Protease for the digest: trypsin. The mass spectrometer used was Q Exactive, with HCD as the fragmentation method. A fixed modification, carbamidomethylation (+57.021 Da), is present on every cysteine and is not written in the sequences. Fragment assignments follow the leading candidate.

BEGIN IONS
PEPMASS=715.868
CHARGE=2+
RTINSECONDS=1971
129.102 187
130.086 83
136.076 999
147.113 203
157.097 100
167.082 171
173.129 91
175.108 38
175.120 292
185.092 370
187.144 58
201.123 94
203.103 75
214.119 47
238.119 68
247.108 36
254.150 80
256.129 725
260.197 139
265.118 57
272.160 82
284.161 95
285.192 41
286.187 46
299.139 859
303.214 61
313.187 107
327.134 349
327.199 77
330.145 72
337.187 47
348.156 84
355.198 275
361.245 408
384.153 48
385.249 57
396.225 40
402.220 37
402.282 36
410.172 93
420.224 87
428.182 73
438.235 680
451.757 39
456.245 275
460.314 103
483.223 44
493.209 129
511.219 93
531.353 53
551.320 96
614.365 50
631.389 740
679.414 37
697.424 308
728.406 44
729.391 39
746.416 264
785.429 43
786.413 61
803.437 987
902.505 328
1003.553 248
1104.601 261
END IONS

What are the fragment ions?
y1 (175.120), y2 (303.214), y3 (402.282), y6 (631.389), y7 (746.416), y8 (803.437), y8^2+ (402.220), y9 (902.505), y9^2+ (451.757), y10 (1003.553), y11 (1104.601), b2 (327.134), b3 (428.182), y2-NH3 (286.187), y6-NH3 (614.365), y7-H2O (728.406), y7-NH3 (729.391), y8-H2O (785.429), y8-NH3 (786.413), b3-H2O (410.172), b4-H2O (511.219), a2 (299.139), int(VG-CO) (129.102), int(VG) (157.097), int(TV-CO) (173.129), int(TT-CO) (175.108), int(TT-H2O) (185.092), int(TV) (201.123), int(TT) (203.103), int(YT-H2O) (247.108), int(TAV-H2O) (254.150), int(YT) (265.118), int(TAV) (272.160), immonium Y (136.076)

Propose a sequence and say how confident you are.
1. YYTTVGN(deam)GTAVKR | almost certain, 99%

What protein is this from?
Glycine reductase complex selenoprotein GrdB2 (grdB-2, Q73KU8), residues 310 to 322.